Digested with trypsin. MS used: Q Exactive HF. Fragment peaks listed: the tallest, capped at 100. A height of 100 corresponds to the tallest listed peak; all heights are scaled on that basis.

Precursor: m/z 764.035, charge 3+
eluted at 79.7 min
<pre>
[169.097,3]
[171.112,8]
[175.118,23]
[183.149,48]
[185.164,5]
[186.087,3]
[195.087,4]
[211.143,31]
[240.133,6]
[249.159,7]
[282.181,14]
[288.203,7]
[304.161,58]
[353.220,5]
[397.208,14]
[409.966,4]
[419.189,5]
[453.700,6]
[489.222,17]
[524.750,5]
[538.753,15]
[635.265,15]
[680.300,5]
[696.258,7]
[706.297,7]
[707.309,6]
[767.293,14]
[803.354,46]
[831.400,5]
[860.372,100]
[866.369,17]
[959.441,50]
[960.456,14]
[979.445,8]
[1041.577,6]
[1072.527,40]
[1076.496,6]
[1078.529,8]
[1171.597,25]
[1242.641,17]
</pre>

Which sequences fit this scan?
AAPLADGEADHAVLVGPASEDER, probability 99%

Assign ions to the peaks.
internal-AP (169.10), internal-AV (171.11), y1 (175.12), internal-PL-CO (183.15), internal-PL (211.14), b3 (240.13), internal-APL (282.18), y2 (304.16), b4 (353.22), internal-PLAD (397.21), y3 (419.19), y5 (635.27), y6 (706.30), y7 (803.35), y8 (860.37), y9 (959.44), y10 (1072.53), y11 (1171.60), y12 (1242.64)

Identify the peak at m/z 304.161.
The m/z 304.161 peak is y2, meaning the last 2 residues (ER), charge 1+.